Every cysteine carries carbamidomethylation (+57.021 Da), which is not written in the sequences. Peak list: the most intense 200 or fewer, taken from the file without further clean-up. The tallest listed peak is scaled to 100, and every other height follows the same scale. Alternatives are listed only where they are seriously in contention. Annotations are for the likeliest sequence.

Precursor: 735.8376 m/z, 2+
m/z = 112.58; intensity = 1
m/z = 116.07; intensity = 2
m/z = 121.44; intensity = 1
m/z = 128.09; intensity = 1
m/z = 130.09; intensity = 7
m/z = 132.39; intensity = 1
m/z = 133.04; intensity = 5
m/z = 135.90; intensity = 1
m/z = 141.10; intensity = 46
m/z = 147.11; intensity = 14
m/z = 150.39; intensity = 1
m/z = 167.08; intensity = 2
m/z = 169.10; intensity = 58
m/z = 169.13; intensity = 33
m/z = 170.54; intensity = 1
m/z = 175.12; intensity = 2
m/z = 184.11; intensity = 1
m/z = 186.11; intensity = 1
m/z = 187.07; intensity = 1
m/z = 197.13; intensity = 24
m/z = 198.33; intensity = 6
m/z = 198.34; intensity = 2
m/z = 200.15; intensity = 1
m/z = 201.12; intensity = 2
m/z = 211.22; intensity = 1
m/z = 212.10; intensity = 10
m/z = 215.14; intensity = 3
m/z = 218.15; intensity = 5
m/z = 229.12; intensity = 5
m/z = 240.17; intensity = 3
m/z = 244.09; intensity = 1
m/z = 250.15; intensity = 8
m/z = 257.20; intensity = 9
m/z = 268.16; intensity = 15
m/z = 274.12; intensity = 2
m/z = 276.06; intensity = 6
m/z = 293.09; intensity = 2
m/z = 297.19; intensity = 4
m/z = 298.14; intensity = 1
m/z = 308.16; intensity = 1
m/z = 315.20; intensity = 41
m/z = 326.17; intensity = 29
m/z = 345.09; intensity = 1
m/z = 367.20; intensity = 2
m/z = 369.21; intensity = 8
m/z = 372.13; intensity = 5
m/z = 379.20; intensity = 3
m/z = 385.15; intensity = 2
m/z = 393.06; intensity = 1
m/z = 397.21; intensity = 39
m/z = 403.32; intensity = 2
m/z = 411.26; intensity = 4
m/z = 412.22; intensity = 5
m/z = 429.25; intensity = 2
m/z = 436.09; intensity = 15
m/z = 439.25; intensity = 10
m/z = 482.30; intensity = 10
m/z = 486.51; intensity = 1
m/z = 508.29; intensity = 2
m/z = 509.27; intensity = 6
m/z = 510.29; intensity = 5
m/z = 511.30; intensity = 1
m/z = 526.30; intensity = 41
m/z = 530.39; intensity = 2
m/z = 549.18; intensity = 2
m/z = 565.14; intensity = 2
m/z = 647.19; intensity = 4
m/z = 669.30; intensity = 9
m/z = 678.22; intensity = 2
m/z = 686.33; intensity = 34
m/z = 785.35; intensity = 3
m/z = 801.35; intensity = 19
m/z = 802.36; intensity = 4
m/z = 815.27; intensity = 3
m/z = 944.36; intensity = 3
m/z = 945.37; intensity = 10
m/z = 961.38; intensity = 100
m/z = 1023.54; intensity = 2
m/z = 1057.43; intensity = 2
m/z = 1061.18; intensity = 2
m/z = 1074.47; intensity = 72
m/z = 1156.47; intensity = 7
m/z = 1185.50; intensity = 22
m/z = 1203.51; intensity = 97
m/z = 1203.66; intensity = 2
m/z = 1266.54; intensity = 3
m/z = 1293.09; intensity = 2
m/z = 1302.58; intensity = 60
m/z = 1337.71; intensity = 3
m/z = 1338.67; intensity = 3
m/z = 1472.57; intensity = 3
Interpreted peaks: y1 +K = 147.11 | y2 +A = 218.15 | y3 +P = 315.20 | y4 +N = 429.25 | y5 +P = 526.30 | y6 +C = 686.33 | y7 +D = 801.35 | y8 +C = 961.38 | y9 +I = 1074.47 | y10 +E = 1203.51 | y11 +V = 1302.58 | b2 +AP = 169.10 | b3 +V = 268.16 | b4 +E = 397.21 | b5 +I = 510.29 | b7 +CD = 785.35 | b8 +C = 945.37 | b10 +PN = 1156.47 | y1-NH3 = 130.09 | y2-NH3 = 201.12 | y3-H2O = 297.19 | y4-NH3 = 412.22 | y5-NH3 = 509.27 | y6-NH3 = 669.30 | y8-NH3 = 944.36 | y10-H2O = 1185.50 | b3-H2O = 250.15 | b4-H2O = 379.20 | a2 = 141.10 | a3 = 240.17 | a4 = 369.21 | a5 = 482.30 | internal-PV-CO = 169.13 | internal-PN-CO = 184.11 | internal-PV = 197.13 | internal-PN = 212.10 | internal-VE = 229.12 | internal-IC = 274.12 | internal-CD = 276.06 | internal-PVE-H2O = 308.16 | internal-PVE = 326.17 | internal-CPN = 372.13 | internal-CDC = 436.09 | internal-PVEI = 439.25 | internal-ICDC = 549.18 | Imm-C(cam) = 133.04
What it could be:
* APVEICDCPNPAK (99%)
Precursor mass error: -2.5 ppm | Matched intensity: 90% | Bonds covered: 11 of 12 | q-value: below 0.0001 | Residues whose order the peaks leave open: A1-P2

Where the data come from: In terms of species, the sample is from Schistosoma mansoni. Experimental condition: material: esophageal fragment of adult worm; time: adult, 45 days after mouse infection. Peptides were produced with trypsin as the protease. Acquisition was done on Q Exactive HF.